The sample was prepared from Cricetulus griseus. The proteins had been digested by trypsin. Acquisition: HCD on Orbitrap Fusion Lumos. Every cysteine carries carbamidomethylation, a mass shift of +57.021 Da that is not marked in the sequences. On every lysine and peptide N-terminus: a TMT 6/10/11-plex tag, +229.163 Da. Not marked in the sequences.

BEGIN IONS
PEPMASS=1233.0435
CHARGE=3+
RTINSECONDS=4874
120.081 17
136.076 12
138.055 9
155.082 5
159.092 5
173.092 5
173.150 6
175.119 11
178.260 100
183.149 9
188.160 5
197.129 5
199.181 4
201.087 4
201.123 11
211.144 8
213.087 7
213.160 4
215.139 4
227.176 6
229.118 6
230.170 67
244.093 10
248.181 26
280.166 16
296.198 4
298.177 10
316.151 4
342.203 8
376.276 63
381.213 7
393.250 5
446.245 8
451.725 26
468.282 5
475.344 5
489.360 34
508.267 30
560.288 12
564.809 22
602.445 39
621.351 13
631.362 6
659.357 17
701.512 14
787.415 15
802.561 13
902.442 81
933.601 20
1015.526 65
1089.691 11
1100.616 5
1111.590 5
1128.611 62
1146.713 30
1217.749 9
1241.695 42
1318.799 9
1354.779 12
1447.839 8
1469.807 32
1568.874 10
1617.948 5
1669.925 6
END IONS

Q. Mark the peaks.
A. 376.276: y1; 489.360: y2; 602.445: y3; 701.512: y4; 802.561: y5; 933.601: y6; 1089.691: y8; 1146.713: y9; 1217.749: y10; 1318.799: y11; 1447.839: y12; 1617.948: y14; 446.245: b2; 560.288: b3; 659.357: b4; 787.415: b5; 902.442: b6; 1015.526: b7; 1128.611: b8; 1241.695: b9; 1354.779: b10; 1469.807: b11; 1568.874: b12; 1669.925: b13; 1111.590: b8-NH3; 631.362: a4; 1100.616: a8; 155.082: int TA-H2O; 173.092: int TA; 183.149: int PL-CO; 199.181: int LL-CO; 201.123: int VT; 211.144: int PL; 213.160: int VL; 227.176: int LL; 229.118: int DL; 244.093: int EN; 280.166: int VTP-H2O; 298.177: int VTP; 316.151: int DVT; 342.203: int DLL; 468.282: int PLSLG; 230.170: tag ion

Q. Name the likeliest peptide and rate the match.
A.
#1 SENVQDLLLLDVTPLSLGIETAGGVMTVLIK, probability 99%